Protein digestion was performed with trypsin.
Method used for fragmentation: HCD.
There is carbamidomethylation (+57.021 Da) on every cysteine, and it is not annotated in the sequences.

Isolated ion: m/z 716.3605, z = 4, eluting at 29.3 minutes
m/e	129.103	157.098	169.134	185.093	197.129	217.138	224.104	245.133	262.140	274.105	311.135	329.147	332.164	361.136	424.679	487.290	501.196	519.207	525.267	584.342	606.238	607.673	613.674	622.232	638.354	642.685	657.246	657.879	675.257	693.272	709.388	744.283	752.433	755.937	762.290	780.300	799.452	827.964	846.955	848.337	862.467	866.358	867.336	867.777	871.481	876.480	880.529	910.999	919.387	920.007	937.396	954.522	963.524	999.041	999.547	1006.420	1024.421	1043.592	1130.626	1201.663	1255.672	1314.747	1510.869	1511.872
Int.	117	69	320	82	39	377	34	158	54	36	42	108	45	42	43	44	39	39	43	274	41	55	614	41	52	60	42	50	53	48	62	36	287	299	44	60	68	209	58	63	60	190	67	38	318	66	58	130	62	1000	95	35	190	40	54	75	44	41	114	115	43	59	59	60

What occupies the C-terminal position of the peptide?
Lysine (K).

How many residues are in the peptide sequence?
Length: 29 residues.

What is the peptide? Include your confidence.
  LMSSSGTSDASPSGSPVLASYKPAPPKDK	confident

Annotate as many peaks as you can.
129.103 y1-H2O; 157.098 internal SP-CO; 169.134 internal PV-CO; 185.093 internal SP; 197.129 internal PV; 217.138 a2; 245.133 b2; 262.140 y2; 274.105 internal SDA; 329.147 internal SPSG; 332.164 b3; 361.136 internal GTSD; 487.290 y4; 525.267 internal PSGSPV; 584.342 y5; 613.674 y18+++; 638.354 y6-NH3; 642.685 y19+++; 657.879 y12++; 752.433 y7; 755.937 y14++; 799.452 y15++; 827.964 y16++; 862.467 y17-H2O++; 866.358 b9; 867.777 b27+++; 871.481 y17++; 880.529 y8; 910.999 y18-H2O++; 919.387 b10-H2O; 920.007 y18++; 937.396 b10; 954.522 y19-H2O++; 963.524 y19++; 999.041 y20++; 999.547 y20++ iso1; 1006.420 b11-H2O; 1024.421 b11; 1043.592 y9; 1130.626 y10; 1201.663 y11; 1314.747 y12; 1510.869 y14; 1511.872 y14 iso1

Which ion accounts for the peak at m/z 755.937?
m/z 755.937: y14++, the last 14 residues (PVLASYKPAPPKDK), charge 2+.